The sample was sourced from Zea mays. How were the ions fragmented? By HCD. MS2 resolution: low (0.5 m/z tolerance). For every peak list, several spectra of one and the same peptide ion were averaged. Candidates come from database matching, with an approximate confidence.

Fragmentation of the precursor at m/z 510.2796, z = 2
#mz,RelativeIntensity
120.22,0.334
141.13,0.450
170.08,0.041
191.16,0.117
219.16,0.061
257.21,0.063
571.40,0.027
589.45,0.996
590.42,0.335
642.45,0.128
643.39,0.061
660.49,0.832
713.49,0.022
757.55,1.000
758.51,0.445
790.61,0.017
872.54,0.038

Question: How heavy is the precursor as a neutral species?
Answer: M = (m/z − 1.00728) × 2 = 1018.545 Da.

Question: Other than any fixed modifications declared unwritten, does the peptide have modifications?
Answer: No, nothing to report.

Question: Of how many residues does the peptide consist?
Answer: 9 amino acid residues.

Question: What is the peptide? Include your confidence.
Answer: FDPATTLVR (confident, 99%)

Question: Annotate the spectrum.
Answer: 257.21 (y2-17), 571.40 (y5-18), 589.45 (y5), 590.42 (y5 M+1), 642.45 (y6-18), 660.49 (y6), 757.55 (y7), 758.51 (y7 M+1), 872.54 (y8)

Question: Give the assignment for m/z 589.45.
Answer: The ion y5 accounts for m/z 589.45: the last 5 residues (TTLVR), charge 1+.